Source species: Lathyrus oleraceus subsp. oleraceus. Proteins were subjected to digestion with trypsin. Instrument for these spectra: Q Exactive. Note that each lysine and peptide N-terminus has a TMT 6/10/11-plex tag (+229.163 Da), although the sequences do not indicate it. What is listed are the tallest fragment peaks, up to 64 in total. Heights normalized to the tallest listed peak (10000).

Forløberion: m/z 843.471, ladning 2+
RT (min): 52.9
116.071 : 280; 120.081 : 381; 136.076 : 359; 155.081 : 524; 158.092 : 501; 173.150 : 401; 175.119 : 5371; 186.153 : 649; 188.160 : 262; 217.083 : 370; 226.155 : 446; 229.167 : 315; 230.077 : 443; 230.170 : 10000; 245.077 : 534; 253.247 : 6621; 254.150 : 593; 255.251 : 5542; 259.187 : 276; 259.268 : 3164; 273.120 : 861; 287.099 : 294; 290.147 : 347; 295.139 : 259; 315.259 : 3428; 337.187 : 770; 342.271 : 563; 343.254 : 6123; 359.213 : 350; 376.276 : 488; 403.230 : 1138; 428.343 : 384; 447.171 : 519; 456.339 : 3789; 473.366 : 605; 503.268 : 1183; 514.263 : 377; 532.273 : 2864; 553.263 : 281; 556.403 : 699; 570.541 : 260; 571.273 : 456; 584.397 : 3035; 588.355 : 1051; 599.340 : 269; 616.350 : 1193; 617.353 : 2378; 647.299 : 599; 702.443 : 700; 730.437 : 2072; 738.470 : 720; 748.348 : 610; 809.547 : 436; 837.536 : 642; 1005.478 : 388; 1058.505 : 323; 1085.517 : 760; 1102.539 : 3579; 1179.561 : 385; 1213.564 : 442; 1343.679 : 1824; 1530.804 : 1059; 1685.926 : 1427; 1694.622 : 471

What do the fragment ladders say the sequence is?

For precursor m/z 843.471 and charge 2+: neutral mass 1684.927 Da.

Here is the y series, read from the C-terminus and starting from water plus a proton (19.018):
y1 175.119: +156.101 = R
y2 290.147: +115.028 = D
y3 403.230: +113.083 = L/I
y4 532.273: +129.043 = E
y5 647.299: +115.026 = D
y6 748.348: +101.049 = T
y? 1005.478: +257.130 = a gap that fits A + W, or R + T (order open)
y? 1102.539: +97.061 = P
y? 1343.679: +241.140 = a gap that fits L/I + Q (order open)
MH+ - last y ion: 342.26 = L/I with the terminal +229.16

b series read N-terminus first; origin at a proton (1.007):
b1 343.254: +342.247 = L/I with the terminal +229.16
b2 456.339: +113.085 = L/I
b3 584.397: +128.058 = Q
b5 738.470: +154.073 = a gap that fits G + P (order open)
b6 837.536: +99.066 = V

From b 738.470, y 1005.478 and the neutral mass: 57.01 = G
From b 837.536, y 748.348 and the neutral mass: 101.06 = T

Record: peptide IIQPGVTTDEIDR, matched; mass 1684.920 Da, calculated. The masses do not tell L from I, so that choice is not read from the ladders.

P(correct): 99%
Peak identities: y1 (175.12), y2 (290.15), y3 (403.23), y4 (532.27), y5 (647.30), y6 (748.35), y9 (1005.48), y10 (1102.54), y12 (1343.68), b1 (343.25), b2 (456.34), b3 (584.40), b5 (738.47), b6 (837.54), y1-NH3 (158.09), y2-NH3 (273.12), y4-H2O (514.26), y10-NH3 (1085.52), y11-NH3 (1213.56), a1 (315.26), a2 (428.34), a3 (556.40), a6 (809.55), precursor (1685.93), int(PG) (155.08), int(TD) (217.08), int(DE) (245.08), int(PGV) (254.15), int(TTDE) (447.17), int(PGVTTD) (571.27), cleaved tag (230.17)